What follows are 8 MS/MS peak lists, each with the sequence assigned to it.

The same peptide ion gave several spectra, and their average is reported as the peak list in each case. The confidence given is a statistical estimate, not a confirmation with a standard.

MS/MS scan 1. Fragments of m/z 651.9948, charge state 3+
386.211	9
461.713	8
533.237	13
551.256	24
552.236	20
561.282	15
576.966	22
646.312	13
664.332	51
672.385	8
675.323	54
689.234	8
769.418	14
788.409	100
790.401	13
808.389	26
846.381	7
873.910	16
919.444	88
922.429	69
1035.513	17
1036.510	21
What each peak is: 788.409: y7+; 919.444: y8+; 922.429: b9+; 675.323: y6+; 664.332: b6+; 808.389: b8+; 551.256: b5+; 1036.510: b10+ 13C; 1035.513: b10+; 561.282: y5+; 533.237: b5-H2O+; 646.312: prec-NH3+++; 461.713: b9++
ID: AHNDLLSGNLMLNDLEGK
Reliability: 90%
Intensity explained: 81%
Backbone bonds with an ion: 8 of 17
Order not fixed by the main ion series: A1-L5, S7-G8, D14-K18

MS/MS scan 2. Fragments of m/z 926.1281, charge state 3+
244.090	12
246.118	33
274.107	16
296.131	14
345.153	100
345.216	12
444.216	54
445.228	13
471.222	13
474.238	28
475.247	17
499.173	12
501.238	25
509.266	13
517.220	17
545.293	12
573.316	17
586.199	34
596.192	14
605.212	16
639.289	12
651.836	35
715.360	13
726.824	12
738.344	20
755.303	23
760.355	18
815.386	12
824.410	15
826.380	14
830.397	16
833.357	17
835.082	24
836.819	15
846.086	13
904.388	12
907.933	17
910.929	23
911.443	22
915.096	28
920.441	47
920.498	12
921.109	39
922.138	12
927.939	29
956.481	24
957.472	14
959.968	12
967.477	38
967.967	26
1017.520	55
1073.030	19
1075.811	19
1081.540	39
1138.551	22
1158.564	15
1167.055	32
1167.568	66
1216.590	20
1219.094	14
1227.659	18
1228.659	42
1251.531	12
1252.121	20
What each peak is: 345.153: b3+; 1167.568: y20++ 13C; 444.216: b4+; 920.441: prec-NH3+++; 1081.540: y18++; 967.477: y16++; 246.118: a2+; 1167.055: y20++; 474.238: y4+; 967.967: y16++ 13C; 501.238: b5+; 835.082: y22+++; 956.481: b9+; 910.929: y15++; 1138.551: y19++; 911.443: y15++ 13C; 1216.590: y21++; 1252.121: y22++; 1073.030: y18-NH3++; 475.247: y4+ 13C; 573.316: y5+; 1158.564: y20-NH3++; 957.472: b9+ 13C; 826.380: b8-NH3+; 715.360: y12++; 920.498: y8+; 244.090: internal NE
ID: C[+57.0215]LAVGNEVLYNNQFYAPHLVPAMR
Reliability: 90%
Intensity explained: 52%
Backbone bonds with an ion: 11 of 23
Order not fixed by the main ion series: C1-L2, E7-V8, Y10-N12, Q13-A16, P17-L19, P21-R24

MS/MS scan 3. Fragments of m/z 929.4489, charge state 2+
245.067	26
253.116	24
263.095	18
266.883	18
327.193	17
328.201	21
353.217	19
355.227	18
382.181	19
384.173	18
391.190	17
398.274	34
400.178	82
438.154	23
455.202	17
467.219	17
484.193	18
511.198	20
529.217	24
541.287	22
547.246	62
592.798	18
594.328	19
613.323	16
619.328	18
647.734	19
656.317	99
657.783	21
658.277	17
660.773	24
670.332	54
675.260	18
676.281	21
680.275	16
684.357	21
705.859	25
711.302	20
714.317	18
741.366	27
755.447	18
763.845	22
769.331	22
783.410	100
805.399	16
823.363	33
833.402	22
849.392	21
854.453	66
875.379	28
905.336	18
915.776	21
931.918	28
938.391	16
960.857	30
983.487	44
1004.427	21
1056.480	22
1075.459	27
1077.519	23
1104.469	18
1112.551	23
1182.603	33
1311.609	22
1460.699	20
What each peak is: 783.410: b8+; 400.178: y3+; 854.453: b9+; 547.246: y4+; 670.332: b7+; 983.487: b10+; 1182.603: b12+; 875.379: y7+; 1075.459: y9+; 253.116: y2+; 541.287: b6+; 1311.609: b13+; 676.281: y5+; 1004.427: y8+; 355.227: b4+; 658.277: y5-H2O+
ID: AALVADEIAEQAEFFSF
Reliability: 99%
Intensity explained: 37%
Backbone bonds with an ion: 10 of 16
Order not fixed by the main ion series: A1-V4, A5-D6, Q11-A12, S16-F17

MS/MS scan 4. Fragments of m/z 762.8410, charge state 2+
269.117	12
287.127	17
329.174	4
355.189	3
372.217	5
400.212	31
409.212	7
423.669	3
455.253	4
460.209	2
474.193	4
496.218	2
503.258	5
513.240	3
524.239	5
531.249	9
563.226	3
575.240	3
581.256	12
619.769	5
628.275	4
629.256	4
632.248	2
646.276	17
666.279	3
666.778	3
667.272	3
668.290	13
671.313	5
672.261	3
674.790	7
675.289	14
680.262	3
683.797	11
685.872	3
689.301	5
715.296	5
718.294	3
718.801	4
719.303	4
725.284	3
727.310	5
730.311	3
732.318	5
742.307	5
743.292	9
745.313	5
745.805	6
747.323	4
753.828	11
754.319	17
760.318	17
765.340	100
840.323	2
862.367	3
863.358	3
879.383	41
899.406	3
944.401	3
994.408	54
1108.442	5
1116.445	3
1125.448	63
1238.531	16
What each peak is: 765.340: y7+; 1125.448: y10+; 994.408: y9+; 879.383: y8+; 400.212: b4+; 646.276: b6+; 287.127: b3+; 754.319: prec-NH3++; 760.318: b7+; 1238.531: y11+; 675.289: y12-NH3++; 668.290: y6+; 269.117: b3-H2O+; 581.256: y5+; 683.797: y12++; 753.828: prec-H2O++; 531.249: b5+; 743.292: b7-NH3+; 409.212: y3+; 674.790: y12-H2O++; 372.217: a4+; 742.307: b7-H2O+; 727.310: y13++; 619.769: y11++; 503.258: a5+; 732.318: a7+; 524.239: y4+; 629.256: b6-NH3+; 329.174: internal SQI; 747.323: y7-H2O+; 474.193: internal IMDN; 719.303: y13-NH3++ 13C; 718.801: y13-NH3++; 513.240: b5-H2O+; 1116.445: b11+; 563.226: y10++; 944.401: b9+; 460.209: internal SQIM
ID: ASQIMDNPSGDFSR
Reliability: 99%
Intensity explained: 86%
Backbone bonds with an ion: 11 of 13
Order not fixed by the main ion series: F12-R14

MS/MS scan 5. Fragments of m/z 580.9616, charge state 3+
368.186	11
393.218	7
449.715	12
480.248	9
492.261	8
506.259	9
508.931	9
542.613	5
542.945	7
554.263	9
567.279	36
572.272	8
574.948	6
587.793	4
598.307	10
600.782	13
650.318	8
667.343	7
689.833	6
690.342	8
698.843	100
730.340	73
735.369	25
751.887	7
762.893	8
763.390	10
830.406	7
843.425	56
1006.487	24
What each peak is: 698.843: y12++; 730.340: y6+; 843.425: y7+; 567.279: y5+; 735.369: b7+; 1006.487: y8+; 600.782: y10++; 449.715: b8++; 368.186: b7++; 763.390: y13++ 13C; 598.307: b6+; 480.248: y4+; 554.263: internal PVGHY; 506.259: b9++; 508.931: y13+++; 690.342: y12-H2O++ 13C; 762.893: y13++; 572.272: y9++; 650.318: y11++; 542.945: y14+++ 13C; 667.343: internal PVGHYL; 393.218: y3+; 574.948: prec-H2O+++; 689.833: y12-H2O++; 542.613: y14+++; 587.793: b10++
ID: DTKPVGHYLYSSAFR
Reliability: 99%
Intensity explained: 96%
Backbone bonds with an ion: 12 of 14
Order not fixed by the main ion series: A13-R15

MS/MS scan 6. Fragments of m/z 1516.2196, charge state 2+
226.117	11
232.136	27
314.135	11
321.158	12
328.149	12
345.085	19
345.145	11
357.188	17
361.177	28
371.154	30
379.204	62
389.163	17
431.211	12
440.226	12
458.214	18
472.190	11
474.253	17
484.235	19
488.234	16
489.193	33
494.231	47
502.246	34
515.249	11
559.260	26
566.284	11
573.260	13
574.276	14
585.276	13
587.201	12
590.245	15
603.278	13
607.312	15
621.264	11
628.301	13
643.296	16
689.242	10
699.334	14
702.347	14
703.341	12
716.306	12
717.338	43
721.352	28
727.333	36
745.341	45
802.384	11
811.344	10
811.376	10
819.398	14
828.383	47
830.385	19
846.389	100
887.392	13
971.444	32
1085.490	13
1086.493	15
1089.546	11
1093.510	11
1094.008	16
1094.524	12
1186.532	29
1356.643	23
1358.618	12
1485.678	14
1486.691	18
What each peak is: 846.389: b8+; 379.204: y3+; 828.383: b8-H2O+; 494.231: y4+; 745.341: b7+; 717.338: a7+; 727.333: b7-H2O+; 502.246: b5+; 489.193: internal PEFD; 971.444: y8+; 371.154: b4-H2O+; 1186.532: y10+; 721.352: y6+; 232.136: y2+; 559.260: b6+; 1356.643: y12+; 484.235: b5-H2O+; 1486.691: y13+ 13C; 474.253: a5+; 357.188: internal LGW; 389.163: b4+; 1094.008: y19++ 13C; 607.312: y5+; 1086.493: y9+ 13C; 1485.678: y13+; 1085.490: y9+; 328.149: internal TPE; 431.211: internal TSEL; 703.341: y6-H2O+; 1094.524: y19++ 13C2; 1093.510: y19++
ID: ATSELGWTPEFDLVQ[+0.9840]GLTNSYNLDFGR
Reliability: 99%
Intensity explained: 66%
Backbone bonds with an ion: 15 of 26
Order not fixed by the main ion series: A1-E4, P9-V14, G16-L17, S20-Y21, G26-R27

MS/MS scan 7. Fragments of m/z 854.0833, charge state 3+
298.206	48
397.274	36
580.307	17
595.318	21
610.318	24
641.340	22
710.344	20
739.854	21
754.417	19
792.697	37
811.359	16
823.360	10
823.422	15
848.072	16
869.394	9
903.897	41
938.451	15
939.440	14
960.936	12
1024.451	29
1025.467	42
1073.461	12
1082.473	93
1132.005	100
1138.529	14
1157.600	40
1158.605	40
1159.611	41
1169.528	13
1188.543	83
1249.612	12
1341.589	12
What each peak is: 1132.005: y20++; 1188.543: y21++; 298.206: b3+; 1025.467: y8+; 903.897: y16++; 792.697: y21+++; 397.274: b4+; 610.318: b11++; 641.340: b6+; 739.854: b14++; 595.318: y4+; 710.344: y5+; 754.417: b7+; 848.072: prec-H2O+++; 938.451: y7+; 823.422: y6+; 939.440: y7+ 13C; 1169.528: y10+; 1073.461: y19-H2O++; 1341.589: y12+; 869.394: b17++
ID: AILVDEIWHAAGDSGSDIDWYVK
Reliability: 99%
Intensity explained: 66%
Backbone bonds with an ion: 13 of 22
Order not fixed by the main ion series: A1-I2, D5-E6, W8-A11, G12-D13, W20-K23

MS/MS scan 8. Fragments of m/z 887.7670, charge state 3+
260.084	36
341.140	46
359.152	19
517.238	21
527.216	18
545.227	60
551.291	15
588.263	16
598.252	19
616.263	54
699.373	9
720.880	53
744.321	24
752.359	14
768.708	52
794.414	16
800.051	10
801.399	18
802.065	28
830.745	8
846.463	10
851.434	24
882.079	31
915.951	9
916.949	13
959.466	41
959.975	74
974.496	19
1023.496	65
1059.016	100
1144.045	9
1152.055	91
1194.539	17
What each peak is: 1059.016: y19++; 1152.055: y20++; 959.975: y17++ 13C; 1023.496: y18++; 545.227: b5+; 616.263: b6+; 720.880: y13++; 341.140: b4-H2O+; 959.466: y17++; 260.084: b3+; 882.079: prec-NH3+++; 744.321: b7+; 851.434: y15++; 517.238: a5+; 598.252: b6-H2O+; 359.152: b4+; 527.216: b5-H2O+; 801.399: y21+++; 794.414: y14++; 588.263: a6+; 551.291: y10++; 915.951: y16++
ID: DGSVWAQSENFPELKPEEVAGMIK
Reliability: 90%
Intensity explained: 82%
Backbone bonds with an ion: 10 of 23
Protein's organism: Zea mays
Order not fixed by the main ion series: D1-S3, P12-L14, K15-K24

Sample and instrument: Sample organism: Zea mays. Peptides were fragmented with CID.